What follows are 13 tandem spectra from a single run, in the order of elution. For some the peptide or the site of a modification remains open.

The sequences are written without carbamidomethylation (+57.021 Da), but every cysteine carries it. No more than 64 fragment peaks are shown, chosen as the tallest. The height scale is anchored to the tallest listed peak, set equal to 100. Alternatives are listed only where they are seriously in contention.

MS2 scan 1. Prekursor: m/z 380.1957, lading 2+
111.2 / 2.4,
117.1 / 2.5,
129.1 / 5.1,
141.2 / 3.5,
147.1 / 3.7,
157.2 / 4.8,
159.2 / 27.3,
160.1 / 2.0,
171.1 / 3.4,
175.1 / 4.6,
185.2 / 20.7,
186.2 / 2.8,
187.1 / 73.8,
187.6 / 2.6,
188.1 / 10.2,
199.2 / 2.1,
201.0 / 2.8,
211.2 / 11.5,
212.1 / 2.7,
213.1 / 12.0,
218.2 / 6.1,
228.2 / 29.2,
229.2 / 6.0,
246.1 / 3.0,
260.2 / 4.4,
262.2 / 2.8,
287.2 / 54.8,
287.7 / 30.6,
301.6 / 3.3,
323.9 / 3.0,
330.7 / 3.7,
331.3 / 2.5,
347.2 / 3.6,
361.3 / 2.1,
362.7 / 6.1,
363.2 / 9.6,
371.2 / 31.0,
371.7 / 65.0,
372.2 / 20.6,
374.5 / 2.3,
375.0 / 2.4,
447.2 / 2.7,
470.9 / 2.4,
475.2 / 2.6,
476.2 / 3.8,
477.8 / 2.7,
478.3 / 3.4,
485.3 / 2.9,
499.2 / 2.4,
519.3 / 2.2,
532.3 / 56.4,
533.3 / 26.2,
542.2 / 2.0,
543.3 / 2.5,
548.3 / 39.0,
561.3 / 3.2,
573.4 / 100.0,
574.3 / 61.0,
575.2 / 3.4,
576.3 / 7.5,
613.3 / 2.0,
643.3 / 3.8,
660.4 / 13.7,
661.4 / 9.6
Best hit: VSPEEAK (probable)
Backbone bonds with an ion: 6 of 6 | Observed mass: 758.377 Da
Annotation:
mz,ion
129.1,y1-18
147.1,y1
159.2,a2
187.1,b2
218.2,y2
287.2,y5^2+
347.2,y3
371.2,p-18^2+
476.2,y4
542.2,b5
573.4,y5
613.3,b6
643.3,y6-17
660.4,y6

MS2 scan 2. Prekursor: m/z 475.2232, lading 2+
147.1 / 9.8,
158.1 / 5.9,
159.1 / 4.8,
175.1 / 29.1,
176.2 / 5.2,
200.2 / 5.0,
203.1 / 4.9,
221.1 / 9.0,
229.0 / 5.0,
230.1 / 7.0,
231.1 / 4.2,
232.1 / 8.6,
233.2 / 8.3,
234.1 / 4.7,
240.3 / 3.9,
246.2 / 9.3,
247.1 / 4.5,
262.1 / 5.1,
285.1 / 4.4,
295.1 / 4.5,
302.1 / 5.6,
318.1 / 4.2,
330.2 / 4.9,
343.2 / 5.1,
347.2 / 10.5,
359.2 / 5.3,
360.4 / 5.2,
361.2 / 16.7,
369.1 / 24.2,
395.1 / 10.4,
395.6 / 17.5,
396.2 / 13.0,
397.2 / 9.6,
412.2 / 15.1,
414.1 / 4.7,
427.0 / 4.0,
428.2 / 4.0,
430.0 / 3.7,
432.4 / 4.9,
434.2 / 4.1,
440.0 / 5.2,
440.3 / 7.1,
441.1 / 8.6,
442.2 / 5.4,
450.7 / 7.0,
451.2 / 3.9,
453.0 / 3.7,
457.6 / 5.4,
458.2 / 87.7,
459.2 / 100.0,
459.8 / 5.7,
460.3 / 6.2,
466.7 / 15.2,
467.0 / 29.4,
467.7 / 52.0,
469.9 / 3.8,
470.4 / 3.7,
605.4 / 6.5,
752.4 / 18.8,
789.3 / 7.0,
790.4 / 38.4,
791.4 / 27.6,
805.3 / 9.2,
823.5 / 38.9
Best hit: no reliable match
Observed mass: 948.432 Da

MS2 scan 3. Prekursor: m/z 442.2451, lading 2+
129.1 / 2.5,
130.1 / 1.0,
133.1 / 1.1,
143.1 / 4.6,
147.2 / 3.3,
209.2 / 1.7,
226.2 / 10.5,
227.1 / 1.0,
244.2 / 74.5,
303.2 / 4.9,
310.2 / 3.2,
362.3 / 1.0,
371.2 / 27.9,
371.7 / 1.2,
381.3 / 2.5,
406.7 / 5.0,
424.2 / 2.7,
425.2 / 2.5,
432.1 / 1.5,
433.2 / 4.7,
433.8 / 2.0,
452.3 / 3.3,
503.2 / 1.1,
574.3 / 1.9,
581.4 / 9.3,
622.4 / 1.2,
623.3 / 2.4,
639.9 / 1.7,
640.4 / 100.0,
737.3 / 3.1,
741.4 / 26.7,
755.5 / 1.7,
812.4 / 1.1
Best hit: unknown
Observed mass: 882.476 Da

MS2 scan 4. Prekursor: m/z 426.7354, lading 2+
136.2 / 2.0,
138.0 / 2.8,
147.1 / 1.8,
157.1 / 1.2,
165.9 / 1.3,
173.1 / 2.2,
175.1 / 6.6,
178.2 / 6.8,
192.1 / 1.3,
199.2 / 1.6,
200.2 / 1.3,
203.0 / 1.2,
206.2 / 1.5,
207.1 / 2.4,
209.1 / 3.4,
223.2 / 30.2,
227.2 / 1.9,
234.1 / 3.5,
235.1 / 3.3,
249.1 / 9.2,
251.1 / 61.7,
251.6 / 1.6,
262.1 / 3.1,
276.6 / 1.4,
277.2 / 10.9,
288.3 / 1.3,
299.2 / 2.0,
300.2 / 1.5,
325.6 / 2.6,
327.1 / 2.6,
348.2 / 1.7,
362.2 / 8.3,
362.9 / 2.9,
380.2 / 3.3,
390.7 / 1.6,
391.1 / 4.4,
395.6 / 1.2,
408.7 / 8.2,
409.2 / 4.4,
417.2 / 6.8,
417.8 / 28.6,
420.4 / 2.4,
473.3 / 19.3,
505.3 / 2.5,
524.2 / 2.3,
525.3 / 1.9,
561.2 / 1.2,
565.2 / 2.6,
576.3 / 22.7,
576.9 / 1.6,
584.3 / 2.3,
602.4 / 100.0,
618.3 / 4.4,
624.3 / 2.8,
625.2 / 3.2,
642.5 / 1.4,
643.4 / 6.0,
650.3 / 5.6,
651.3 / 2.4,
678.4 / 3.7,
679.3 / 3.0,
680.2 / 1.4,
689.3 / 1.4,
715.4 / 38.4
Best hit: HLEGQLR (likely)
Observed mass: 851.456 Da
Annotation:
mz,ion
175.1,y1
223.2,a2
251.1,b2
362.2,b3-18
380.2,b3
409.2,a4
417.8,p-18^2+
473.3,y4
584.3,y5-18
602.4,y5
678.4,b6
715.4,y6

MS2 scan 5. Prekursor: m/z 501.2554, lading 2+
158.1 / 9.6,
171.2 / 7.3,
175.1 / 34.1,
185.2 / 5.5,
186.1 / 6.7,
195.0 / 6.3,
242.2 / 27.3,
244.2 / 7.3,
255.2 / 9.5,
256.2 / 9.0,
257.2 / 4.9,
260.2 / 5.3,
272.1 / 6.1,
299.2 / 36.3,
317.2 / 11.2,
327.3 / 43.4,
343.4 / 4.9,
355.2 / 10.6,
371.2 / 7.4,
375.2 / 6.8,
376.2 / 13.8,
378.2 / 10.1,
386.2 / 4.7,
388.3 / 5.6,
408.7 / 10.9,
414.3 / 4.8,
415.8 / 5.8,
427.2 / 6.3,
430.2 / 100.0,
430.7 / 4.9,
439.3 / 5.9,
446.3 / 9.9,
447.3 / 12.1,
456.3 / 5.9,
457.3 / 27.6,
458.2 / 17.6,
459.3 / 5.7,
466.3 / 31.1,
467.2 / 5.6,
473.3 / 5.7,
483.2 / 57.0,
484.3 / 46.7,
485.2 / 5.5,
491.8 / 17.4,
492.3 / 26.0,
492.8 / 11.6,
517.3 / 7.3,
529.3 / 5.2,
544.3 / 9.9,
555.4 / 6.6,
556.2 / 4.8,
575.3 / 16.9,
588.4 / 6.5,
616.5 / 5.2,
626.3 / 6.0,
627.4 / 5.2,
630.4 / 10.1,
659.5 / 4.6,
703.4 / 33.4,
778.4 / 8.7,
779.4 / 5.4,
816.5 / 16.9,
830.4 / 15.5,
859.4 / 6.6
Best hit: NALQQAGGSR (likely)
Observed mass: 1000.496 Da
Annotation:
mz,ion
158.1,a2 or y1-17
175.1,y1
186.1,b2
244.2,y2-18
299.2,b3
376.2,y4
408.7,y8^2+
427.2,b4
430.2,y5-17
447.3,y5
492.3,p-18^2+
555.4,b5
575.3,y6
626.3,b6
703.4,y7
816.5,y8

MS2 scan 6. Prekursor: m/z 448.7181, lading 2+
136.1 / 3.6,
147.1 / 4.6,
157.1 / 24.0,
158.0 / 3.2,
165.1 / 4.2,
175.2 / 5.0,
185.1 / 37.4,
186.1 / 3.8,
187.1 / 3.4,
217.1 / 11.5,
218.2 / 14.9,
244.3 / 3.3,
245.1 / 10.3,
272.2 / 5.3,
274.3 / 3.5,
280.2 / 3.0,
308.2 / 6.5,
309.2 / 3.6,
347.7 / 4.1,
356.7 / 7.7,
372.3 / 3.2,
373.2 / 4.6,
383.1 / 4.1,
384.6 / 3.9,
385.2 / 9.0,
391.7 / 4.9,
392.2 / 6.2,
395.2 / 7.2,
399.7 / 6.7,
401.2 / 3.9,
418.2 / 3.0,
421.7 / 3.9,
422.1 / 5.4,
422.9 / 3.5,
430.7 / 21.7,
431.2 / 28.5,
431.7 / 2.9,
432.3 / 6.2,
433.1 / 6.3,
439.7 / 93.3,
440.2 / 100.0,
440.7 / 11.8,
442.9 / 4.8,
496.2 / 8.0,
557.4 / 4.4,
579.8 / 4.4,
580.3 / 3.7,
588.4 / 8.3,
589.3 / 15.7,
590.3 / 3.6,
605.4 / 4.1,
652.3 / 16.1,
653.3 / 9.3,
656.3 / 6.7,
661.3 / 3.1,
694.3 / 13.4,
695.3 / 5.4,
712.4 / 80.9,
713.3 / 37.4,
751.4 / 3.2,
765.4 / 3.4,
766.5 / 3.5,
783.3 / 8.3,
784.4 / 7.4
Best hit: no confident match
Observed mass: 895.422 Da

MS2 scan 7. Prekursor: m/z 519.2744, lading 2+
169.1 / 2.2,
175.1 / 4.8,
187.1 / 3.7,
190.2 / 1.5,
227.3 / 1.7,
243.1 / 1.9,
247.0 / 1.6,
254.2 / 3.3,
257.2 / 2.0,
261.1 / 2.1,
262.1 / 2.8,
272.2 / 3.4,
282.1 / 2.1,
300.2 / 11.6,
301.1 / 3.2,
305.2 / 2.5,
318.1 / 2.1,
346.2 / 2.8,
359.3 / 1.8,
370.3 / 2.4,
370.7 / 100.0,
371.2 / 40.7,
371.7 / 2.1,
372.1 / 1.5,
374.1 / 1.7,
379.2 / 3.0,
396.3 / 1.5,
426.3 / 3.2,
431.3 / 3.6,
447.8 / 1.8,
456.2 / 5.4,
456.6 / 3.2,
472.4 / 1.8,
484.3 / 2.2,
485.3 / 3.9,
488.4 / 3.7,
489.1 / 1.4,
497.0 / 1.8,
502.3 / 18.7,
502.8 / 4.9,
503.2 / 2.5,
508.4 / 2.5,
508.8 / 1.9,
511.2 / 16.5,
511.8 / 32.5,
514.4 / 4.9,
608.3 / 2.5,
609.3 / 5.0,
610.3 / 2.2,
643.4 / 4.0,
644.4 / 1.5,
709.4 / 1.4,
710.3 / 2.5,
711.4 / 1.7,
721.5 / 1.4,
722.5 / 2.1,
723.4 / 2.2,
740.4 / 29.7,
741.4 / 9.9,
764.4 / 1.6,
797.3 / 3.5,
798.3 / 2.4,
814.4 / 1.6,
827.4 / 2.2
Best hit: DASPRAAPPR (unlikely)
Observed mass: 1036.534 Da
Annotation:
mz,ion
169.1,b2-18
175.1,y1
187.1,b2
254.2,y2-18
272.2,y2
371.2,b4
511.2,y5

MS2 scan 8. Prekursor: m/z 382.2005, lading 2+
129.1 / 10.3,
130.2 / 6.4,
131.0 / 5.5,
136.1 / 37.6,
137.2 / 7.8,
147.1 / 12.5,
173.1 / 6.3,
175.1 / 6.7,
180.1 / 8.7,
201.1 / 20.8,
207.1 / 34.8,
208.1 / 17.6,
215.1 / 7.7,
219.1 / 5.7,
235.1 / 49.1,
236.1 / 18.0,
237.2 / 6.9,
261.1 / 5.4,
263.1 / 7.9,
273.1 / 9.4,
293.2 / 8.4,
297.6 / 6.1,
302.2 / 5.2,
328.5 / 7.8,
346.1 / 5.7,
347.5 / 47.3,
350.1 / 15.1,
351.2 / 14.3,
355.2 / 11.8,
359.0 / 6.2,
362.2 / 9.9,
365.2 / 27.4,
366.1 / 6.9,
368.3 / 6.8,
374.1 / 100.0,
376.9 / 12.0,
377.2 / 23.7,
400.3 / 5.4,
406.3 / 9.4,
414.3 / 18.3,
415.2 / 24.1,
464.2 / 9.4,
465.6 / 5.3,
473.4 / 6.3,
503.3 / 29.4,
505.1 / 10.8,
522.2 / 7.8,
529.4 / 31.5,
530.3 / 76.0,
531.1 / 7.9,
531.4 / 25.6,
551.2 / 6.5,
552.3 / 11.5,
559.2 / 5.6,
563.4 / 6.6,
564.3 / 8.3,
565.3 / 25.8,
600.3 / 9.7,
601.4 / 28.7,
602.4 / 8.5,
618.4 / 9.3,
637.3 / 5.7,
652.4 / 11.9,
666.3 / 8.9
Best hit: YADPAVK (possible)
Observed mass: 762.386 Da
Annotation:
mz,ion
129.1,y1-18
147.1,y1
207.1,a2
235.1,b2
350.1,b3
374.1,p-17^2+
414.3,y4
529.4,y5
600.3,y6

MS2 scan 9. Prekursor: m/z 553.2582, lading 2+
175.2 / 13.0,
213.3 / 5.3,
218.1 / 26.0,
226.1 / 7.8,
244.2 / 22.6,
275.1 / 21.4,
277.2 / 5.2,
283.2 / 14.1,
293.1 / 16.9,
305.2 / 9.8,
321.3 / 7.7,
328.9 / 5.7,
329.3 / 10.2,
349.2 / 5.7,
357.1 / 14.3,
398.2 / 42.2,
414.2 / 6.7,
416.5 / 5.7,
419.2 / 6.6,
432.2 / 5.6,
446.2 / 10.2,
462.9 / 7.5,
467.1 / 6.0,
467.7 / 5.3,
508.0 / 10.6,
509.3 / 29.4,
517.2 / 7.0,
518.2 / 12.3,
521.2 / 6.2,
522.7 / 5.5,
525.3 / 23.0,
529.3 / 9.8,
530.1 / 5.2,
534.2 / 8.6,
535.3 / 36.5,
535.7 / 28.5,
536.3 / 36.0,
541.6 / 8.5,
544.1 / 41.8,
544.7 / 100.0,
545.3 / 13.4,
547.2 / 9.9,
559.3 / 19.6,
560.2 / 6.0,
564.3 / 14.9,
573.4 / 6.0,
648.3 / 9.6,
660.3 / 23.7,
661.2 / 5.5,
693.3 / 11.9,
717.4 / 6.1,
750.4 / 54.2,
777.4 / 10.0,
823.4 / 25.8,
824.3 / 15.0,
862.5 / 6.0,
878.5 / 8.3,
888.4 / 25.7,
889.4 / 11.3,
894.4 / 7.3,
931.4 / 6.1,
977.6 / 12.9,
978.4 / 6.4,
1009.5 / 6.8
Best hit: GDAAMVDTTPK (possible); alternatively PGQYTPEDAK (unlikely)
Observed mass: 1104.502 Da
Annotation, taking the likeliest candidate:
mz,ion
226.1,b3-18
244.2,b3 or y2
446.2,y4 or b5
544.7,p-18^2+
660.3,b7 or y6
931.4,a10

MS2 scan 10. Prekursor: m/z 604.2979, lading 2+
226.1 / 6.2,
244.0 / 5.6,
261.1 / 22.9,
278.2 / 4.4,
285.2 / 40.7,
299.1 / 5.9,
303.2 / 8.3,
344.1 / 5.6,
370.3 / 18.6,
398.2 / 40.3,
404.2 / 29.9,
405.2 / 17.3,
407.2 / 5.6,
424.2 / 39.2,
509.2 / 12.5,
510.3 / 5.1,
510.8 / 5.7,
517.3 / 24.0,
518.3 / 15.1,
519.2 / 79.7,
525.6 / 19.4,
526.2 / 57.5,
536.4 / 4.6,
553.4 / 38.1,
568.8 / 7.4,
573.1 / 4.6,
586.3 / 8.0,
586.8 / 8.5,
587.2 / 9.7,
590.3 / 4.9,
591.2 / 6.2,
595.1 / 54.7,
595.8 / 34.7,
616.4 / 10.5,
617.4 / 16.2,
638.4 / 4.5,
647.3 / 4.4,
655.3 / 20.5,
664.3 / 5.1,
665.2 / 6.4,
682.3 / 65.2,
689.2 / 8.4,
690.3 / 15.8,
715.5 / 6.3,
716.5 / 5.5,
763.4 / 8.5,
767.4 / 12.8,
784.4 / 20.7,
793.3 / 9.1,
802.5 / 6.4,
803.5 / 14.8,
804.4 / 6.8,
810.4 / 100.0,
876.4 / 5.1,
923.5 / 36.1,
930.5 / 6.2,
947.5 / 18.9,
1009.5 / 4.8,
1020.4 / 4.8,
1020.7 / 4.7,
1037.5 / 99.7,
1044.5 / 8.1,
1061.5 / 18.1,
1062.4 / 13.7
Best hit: no peptide assigned
Observed mass: 1206.581 Da

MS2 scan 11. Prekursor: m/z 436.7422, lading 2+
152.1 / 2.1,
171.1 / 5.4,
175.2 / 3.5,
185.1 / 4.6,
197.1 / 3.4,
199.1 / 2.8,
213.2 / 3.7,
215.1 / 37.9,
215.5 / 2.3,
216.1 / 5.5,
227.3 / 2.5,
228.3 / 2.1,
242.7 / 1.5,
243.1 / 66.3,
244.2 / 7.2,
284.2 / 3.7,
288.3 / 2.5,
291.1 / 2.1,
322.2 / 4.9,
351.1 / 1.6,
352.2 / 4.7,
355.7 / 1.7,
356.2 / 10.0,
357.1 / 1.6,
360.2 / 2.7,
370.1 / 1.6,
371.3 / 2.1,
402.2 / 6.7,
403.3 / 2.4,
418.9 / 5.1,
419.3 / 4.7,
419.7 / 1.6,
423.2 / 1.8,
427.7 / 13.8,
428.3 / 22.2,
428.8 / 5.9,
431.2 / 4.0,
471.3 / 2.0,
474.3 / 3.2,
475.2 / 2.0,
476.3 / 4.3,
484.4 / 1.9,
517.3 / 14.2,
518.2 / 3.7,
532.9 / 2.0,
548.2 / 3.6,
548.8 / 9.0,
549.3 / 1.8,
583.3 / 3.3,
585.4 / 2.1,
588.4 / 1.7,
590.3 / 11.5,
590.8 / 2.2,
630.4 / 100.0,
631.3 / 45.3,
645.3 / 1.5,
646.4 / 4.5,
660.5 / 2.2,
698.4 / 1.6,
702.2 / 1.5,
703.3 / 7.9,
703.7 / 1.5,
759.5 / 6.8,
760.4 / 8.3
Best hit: LELDNIR (probable)
Backbone bonds with an ion: 5 of 6 | Observed mass: 871.470 Da
Annotation:
mz,ion
175.2,y1
215.1,a2
243.1,b2
288.3,y2
356.2,b3
357.1,b3 isotope
402.2,y3
403.3,y3 isotope
427.7,p-18^2+
471.3,b4
517.3,y4
518.2,y4 isotope
585.4,b5
630.4,y5
631.3,y5 isotope

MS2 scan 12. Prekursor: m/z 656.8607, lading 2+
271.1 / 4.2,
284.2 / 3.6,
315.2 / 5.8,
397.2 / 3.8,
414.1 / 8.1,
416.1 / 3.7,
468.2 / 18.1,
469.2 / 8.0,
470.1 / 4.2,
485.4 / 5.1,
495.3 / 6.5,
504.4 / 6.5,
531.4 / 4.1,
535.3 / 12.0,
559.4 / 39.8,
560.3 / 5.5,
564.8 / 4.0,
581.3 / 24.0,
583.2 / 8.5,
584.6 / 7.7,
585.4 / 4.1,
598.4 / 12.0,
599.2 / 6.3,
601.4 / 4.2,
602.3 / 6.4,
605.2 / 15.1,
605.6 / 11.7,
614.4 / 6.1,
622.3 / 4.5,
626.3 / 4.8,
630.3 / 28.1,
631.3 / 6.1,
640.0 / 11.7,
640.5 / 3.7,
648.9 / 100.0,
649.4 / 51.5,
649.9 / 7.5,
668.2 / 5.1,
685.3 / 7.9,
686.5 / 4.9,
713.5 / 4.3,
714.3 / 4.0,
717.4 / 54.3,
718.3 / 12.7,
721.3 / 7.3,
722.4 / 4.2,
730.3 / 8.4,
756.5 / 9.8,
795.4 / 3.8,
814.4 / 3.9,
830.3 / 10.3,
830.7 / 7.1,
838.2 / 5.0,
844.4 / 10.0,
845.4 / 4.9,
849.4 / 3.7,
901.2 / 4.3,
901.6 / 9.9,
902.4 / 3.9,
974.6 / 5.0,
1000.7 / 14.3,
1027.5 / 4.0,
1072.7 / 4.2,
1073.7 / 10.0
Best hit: LVLAADGAADGALR (likely)
Observed mass: 1311.707 Da
Annotation:
mz,ion
271.1,y2-17
397.2,b4
414.1,y9-18^2+
416.1,y4
468.2,b5
531.4,y5
583.2,b6
602.3,y6
622.3,b7-18
640.5,b7
730.3,y8

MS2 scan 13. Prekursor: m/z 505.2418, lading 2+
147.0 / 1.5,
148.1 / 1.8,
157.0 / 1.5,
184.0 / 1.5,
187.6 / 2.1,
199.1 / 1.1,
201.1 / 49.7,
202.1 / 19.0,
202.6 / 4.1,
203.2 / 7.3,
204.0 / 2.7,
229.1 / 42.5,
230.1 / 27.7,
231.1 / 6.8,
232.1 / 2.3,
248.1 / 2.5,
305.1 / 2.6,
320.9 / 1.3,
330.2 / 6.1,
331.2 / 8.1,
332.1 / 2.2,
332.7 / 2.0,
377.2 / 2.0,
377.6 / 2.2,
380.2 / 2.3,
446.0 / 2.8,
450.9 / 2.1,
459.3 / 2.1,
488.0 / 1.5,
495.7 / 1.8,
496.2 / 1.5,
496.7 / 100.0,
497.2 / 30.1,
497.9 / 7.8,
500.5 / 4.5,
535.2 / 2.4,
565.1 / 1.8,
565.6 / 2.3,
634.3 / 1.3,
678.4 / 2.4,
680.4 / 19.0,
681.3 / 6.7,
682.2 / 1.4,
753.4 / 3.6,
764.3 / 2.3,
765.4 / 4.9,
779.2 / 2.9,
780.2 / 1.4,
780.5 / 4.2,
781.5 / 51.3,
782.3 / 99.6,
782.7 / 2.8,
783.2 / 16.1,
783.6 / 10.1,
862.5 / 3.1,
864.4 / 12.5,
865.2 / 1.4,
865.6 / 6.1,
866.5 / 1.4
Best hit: no confident match
Observed mass: 1008.469 Da

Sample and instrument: organism=Prymnesium parvum. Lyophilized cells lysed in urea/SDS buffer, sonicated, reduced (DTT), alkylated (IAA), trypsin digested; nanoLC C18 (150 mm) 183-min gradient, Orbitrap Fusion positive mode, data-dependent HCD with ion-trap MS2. Recorded for this sample: strain: 12B1; material: lyophilized cell pellet; extract: tryptic peptides (urea/SDS lysate). Proteolysis: trypsin. Instrument: Orbitrap Fusion (fragmentation by CID). Expect fragment mass errors of up to 0.5 m/z.